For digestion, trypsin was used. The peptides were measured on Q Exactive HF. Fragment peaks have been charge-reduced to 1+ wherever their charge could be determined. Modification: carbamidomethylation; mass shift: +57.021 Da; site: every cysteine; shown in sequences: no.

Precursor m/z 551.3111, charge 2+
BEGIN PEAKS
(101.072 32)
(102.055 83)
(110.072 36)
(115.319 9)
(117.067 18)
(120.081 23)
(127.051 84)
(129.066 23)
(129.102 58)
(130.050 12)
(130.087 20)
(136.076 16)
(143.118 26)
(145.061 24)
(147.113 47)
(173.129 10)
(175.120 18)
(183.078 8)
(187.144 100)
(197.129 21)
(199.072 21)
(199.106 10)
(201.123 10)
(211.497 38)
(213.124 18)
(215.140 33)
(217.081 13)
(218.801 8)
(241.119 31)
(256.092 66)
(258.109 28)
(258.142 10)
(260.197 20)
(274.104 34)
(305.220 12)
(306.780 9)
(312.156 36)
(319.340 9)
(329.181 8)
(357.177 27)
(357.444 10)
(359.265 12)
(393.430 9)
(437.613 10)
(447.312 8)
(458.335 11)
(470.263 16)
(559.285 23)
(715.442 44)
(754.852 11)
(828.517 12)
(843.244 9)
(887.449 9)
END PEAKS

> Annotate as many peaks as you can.
127.051 b2-H2O
102.055 Imm-E
256.092 b3-H2O
129.102 y1-H2O
147.113 y1
715.442 y7
274.104 b3
258.109 internal GAE
357.177 internal GAEV
145.061 b2
260.197 y2
130.087 y1-NH3
117.067 a2
828.517 y8
359.265 y3
458.335 y4

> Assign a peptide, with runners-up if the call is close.
GSEIGAEVVLK
Estimated probability: 0.99

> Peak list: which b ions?
b2 and b3.